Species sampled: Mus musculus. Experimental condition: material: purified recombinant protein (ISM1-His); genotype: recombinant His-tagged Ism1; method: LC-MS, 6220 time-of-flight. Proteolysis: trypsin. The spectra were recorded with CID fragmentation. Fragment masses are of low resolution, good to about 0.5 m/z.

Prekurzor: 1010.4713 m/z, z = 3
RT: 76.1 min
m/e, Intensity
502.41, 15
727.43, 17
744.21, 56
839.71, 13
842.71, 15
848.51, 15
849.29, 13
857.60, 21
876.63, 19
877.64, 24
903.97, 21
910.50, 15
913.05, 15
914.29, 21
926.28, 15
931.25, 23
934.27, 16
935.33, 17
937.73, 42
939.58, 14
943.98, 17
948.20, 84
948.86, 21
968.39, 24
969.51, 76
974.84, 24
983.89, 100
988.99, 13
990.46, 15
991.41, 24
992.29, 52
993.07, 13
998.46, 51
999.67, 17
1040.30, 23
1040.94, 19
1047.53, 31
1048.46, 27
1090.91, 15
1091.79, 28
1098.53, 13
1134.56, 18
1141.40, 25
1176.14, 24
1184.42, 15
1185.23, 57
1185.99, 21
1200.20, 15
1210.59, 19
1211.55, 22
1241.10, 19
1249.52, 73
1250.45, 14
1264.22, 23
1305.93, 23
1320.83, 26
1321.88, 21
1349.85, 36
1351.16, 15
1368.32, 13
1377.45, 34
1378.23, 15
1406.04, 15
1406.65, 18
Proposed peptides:
1) SMLSLESTTLAAQ[+0.9840]HC[+71.0371]C[+71.0371]YGDNMQLITR, probability 40%
2) SMLSLESTTLAAQHC[+71.0371]C[+71.0371]YGDN[+0.9840]MQLITR, probability 30%
3) SMLSLESTTLAAQHC[+71.0371]C[+71.0371]YGDNMQ[+0.9840]LITR, probability 15%
Localization is not certain.
Protein: Isthmin-1 (Ism1, A2ATD1)
Protein's organism: Mus musculus
Peak annotations for the first candidate: {"y4": 502.41, "y13 2+": 848.51, "b16 2+": 910.50, "y14 2+": 913.05, "y24 3+": 937.73, "y15 2+": 948.20, "y16 2+": 983.89, "y8": 990.46, "b17 2+": 992.29, "y17 2+": 1040.94, "y9": 1047.53, "y9 iso1": 1048.46, "y18 2+": 1090.91, "b11": 1134.56, "y19 2+": 1141.40, "y20 2+": 1185.23, "y10": 1210.59, "y21 2+": 1249.52, "y23 2+": 1349.85, "b24 2+": 1377.45, "y24 2+": 1406.65}